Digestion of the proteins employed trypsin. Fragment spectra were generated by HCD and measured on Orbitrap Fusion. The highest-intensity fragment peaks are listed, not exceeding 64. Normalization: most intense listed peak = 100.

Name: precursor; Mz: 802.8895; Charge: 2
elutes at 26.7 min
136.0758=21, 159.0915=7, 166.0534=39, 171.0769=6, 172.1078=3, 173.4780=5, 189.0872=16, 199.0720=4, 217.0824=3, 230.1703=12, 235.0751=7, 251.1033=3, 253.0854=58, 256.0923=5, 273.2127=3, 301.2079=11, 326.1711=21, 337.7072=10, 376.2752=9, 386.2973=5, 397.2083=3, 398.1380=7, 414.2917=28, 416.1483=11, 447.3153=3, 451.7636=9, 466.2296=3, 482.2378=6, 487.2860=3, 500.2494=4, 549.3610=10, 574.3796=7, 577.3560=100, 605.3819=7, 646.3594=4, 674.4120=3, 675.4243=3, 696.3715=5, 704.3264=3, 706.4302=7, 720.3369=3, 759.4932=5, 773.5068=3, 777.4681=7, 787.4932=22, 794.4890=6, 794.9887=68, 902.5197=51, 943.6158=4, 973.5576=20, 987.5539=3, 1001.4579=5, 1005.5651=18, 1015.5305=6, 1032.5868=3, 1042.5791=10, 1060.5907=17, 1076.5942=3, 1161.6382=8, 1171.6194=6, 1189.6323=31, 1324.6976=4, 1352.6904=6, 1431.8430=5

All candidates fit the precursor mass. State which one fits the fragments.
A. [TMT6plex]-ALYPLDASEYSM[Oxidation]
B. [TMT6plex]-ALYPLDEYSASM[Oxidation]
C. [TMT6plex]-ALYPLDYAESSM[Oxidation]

Select A ([TMT6plex]-ALYPLDASEYSM[Oxidation]). Tally of matched b and y ions: 13 for A, 9 for B and 9 for C.

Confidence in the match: 0.99
Annotated peaks: Imm-Y (136.08), y1+ (166.05), y2-CH4SO+ (189.09), int(SE-H2O) (199.07), int(SE) (217.08), whole tag (230.17), y2-H2O+ (235.08), int(YS) (251.10), y2+ (253.09), a1+ (273.21), b1+ (301.21), int(PLD) (326.17), a2+ (386.30), int(PLDA) (397.21), y3-H2O+ (398.14), b2+ (414.29), y3+ (416.15), a3+ (549.36), b3+ (577.36), b4+ (674.41), a5+ (759.49), b5+ (787.49), b6+ (902.52), b7+ (973.56), b8-H2O+ (1042.58), b8+ (1060.59), a9+ (1161.64), b9-H2O+ (1171.62), b9+ (1189.63), a10+ (1324.70), b10+ (1352.69)